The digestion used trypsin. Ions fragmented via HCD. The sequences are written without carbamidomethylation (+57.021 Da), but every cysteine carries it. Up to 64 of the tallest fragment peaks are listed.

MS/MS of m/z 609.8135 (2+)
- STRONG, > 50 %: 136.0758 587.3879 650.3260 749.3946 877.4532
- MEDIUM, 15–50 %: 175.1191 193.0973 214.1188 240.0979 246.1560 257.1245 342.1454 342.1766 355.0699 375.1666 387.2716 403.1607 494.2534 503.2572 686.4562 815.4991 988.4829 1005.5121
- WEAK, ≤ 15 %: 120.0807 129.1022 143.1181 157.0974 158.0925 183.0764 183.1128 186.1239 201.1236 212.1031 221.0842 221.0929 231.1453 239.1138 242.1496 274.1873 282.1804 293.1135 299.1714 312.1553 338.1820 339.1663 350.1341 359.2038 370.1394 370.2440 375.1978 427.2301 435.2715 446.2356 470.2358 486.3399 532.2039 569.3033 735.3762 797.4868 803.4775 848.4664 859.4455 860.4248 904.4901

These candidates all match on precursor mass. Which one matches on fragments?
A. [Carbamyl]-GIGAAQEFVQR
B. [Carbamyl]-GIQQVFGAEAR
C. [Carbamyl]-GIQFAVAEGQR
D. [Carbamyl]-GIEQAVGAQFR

Choice B, [Carbamyl]-GIQQVFGAEAR.

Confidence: 99%
Matched peaks:
  120.0807 Imm-F
  158.0925 y1-NH3
  175.1191 y1
  186.1239 a2
  214.1188 b2
  242.1496 IQ internal
  246.1560 y2
  257.1245 QQ internal
  342.1766 b3
  375.1978 y3
  446.2356 y4
  470.2358 b4
  494.2534 y9-H2O^2
  503.2572 y5
  569.3033 b5
  650.3260 y6
  749.3946 y7
  859.4455 y8-H2O
  860.4248 y8-NH3
  877.4532 y8
  988.4829 y9-NH3
  1005.5121 y9